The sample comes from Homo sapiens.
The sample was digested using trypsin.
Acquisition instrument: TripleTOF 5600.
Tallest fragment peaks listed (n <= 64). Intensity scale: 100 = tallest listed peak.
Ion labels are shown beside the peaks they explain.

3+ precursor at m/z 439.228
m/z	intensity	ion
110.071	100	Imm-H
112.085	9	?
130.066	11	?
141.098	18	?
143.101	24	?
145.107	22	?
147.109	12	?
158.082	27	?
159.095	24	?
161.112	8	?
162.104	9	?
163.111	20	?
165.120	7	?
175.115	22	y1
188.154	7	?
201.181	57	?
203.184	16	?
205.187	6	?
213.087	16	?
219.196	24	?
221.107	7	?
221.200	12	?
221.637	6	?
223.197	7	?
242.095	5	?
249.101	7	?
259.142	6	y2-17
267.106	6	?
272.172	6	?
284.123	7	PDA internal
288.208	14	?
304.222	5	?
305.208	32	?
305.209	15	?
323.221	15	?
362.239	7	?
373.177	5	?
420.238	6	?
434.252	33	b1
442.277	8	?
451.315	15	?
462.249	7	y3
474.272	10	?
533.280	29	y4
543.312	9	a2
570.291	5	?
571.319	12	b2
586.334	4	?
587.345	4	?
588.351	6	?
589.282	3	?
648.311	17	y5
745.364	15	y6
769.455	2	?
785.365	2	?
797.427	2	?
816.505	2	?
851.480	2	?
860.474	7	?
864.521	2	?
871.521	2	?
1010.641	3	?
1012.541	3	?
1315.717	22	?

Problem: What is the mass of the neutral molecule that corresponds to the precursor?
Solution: 1314.662 Da, obtained as 3 × (m/z − 1.00728).

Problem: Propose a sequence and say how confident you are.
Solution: [iTRAQ8plex]-EHPDAWTR
Estimated probability: 99%
Alternatives: none in contention

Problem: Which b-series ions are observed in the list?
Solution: b1 and b2.

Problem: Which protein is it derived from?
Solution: Exportin-1 (XPO1, O14980), residues 55 to 62.

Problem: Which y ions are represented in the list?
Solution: y1, y3, y4, y5 and y6.

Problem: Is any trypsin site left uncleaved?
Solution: No missed sites.